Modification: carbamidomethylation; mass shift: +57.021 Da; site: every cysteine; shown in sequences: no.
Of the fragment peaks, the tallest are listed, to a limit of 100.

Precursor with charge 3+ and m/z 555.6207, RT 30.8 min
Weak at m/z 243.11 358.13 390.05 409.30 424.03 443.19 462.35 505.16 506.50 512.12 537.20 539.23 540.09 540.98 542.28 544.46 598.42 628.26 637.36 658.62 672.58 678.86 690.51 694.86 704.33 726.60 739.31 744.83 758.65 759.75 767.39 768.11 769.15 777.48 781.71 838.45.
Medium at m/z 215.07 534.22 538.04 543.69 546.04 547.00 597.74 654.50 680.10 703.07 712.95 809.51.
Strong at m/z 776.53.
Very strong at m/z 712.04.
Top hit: IEDLTYLHRMVM[Oxidation]K
Assignment confidence: weak, 55%
Next best: IEDLTYLHRM[Oxidation]VMK - weak, 45%
Positional isomers that this scan does not fully resolve.
What each peak is under the best match: y9(2+) at 597.74; y10(2+) at 654.50; y11(2+) at 712.04; y12(2+) at 776.53; b2 at 243.11; b3 at 358.13; y12-H2O(2+) at 767.39; a2 at 215.07

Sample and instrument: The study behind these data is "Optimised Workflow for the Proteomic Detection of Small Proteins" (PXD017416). Organism: Bacillus subtilis subsp. subtilis str. 168. Sample details: strain: 168 trp+; material: cells (intracellular proteins); extract: Lys-C digest; method: LTQ Orbitrap Elite, CID. Fragmentation = CID. Expect fragment mass errors of up to 0.5 m/z.